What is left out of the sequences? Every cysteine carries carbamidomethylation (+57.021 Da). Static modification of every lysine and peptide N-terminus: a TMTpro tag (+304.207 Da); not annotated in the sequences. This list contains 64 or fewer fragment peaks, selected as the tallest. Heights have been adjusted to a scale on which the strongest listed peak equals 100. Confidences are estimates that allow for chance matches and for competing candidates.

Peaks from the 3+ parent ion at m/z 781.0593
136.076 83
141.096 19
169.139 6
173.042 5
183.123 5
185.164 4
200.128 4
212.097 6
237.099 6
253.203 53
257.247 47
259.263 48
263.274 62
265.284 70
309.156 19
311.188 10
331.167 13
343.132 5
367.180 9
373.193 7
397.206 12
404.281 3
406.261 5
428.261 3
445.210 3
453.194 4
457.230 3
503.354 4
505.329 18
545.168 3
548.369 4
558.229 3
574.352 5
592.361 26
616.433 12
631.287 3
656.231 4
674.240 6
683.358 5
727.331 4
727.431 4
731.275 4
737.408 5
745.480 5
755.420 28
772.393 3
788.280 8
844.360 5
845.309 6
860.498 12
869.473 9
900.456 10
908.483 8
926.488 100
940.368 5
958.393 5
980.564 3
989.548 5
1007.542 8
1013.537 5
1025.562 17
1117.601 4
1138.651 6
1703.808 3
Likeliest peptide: TVSYNGVLGPECGTENLNL
Certainty: 90%
Alternative assignments: none in contention
Theoretical neutral mass: 2340.1592 Da; Precursor mass error: -1.3 ppm; Species: Cricetulus griseus; Observed mass: 2340.156 Da; Specificity: one end was not made by the enzyme; Residues the ladder does not order: G9-L19
Peak annotations: 136.076 immonium Y | 397.206 internal-LGPE | 406.261 b1 | 505.329 b2 | 574.352 b3-H2O | 592.361 b3 | 674.240 internal-PECGTE | 727.431 a4 | 737.408 b4-H2O | 755.420 b4 | 869.473 b5 | 908.483 b6-H2O | 926.488 b6 | 1007.542 b7-H2O | 1025.562 b7 | 1138.651 b8

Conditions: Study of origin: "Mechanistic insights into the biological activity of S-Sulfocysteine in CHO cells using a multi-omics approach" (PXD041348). Sample source (organism): Cricetulus griseus. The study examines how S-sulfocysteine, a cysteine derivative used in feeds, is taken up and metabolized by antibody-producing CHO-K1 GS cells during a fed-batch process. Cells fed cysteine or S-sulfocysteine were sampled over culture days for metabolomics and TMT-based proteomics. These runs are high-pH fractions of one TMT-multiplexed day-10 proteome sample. Sample details: run type: fraction series; strain: CHO-K1 GS; material: cells; extract: tryptic peptides, high pH reversed-phase fraction; fraction: fraction 2. The protease used was trypsin. Data acquired on timsTOF Pro.